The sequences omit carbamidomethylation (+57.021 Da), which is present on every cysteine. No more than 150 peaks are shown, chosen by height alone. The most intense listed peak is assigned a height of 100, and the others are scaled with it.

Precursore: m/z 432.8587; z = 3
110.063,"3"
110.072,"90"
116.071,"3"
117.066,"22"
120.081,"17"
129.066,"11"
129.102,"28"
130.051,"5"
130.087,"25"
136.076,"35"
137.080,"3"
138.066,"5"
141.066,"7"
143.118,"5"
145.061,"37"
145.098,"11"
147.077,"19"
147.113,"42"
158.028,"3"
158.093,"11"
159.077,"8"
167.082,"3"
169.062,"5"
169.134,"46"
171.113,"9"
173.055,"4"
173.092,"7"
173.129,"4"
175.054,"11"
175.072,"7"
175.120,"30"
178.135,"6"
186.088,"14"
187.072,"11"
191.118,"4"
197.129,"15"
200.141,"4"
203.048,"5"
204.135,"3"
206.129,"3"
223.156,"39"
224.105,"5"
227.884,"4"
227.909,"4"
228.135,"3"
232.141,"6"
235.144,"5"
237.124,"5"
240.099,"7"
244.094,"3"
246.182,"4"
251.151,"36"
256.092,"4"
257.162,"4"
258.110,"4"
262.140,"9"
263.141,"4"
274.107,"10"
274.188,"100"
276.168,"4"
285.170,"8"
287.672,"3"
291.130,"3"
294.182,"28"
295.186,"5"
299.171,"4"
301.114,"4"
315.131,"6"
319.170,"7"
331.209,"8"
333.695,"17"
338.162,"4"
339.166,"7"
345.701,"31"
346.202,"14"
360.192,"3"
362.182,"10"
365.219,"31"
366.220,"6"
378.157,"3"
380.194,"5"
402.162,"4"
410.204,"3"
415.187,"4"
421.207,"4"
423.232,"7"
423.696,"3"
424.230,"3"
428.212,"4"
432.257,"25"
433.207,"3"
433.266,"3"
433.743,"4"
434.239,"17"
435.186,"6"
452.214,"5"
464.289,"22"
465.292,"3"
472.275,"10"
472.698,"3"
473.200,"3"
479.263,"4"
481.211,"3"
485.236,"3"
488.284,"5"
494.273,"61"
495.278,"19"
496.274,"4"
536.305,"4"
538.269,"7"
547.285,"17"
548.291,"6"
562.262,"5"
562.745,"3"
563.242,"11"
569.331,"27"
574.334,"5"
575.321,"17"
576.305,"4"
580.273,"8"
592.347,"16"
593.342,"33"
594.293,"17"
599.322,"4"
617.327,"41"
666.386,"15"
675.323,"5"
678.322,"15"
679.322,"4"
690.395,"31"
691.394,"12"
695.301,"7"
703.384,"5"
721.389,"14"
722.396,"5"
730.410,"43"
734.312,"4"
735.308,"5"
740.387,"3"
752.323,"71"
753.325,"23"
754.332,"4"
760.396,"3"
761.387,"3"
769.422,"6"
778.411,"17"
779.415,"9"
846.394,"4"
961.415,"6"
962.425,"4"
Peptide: ATYDGNHDTFR (prob. 0.99)
PTMs: none
Calculated mass: 1295.5531 Da
Mass error: +0.9 ppm
Bond coverage: 7 of 10
Order taken from the database: A1-T2, G5-N6, T9-F10
Identified fragments:
imm(H)	110.072
imm(F)	120.081
imm(Y)	136.076
imm(Y) isotope	137.080
a2	145.098
y1-NH3	158.093
b2	173.092
y1	175.120
y5++	338.162
y7-NH3++	415.187
y3	423.232
y7++	423.696
y8-NH3++	472.698
y8-NH3++ isotope	473.200
y8++	481.211
y4	538.269
y9++	562.745
y5	675.323
y7	846.394
y8	961.415
y8 isotope	962.425
Likely also present: SSPVYVGR (2+, m/z 432.73): b2 175.072, y2 232.141, y3 331.209, y4 494.273, y5 593.342, y6 690.395

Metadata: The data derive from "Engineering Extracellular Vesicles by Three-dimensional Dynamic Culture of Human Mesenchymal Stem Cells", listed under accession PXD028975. The material is from Homo sapiens. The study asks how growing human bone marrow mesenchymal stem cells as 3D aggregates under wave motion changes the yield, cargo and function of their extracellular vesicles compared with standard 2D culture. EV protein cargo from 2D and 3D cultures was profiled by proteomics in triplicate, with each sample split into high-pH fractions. Experimental condition: strain: primary bone marrow mesenchymal stem cells; material: extracellular vesicles from conditioned medium; treatment: 3D dynamic aggregate culture; medium: alpha-MEM with 10% EV-depleted fetal bovine serum; extract: PEG precipitation, S-trap digest, high pH reversed-phase fractionation. Digestion was done with trypsin. Instrument = Q Exactive HF.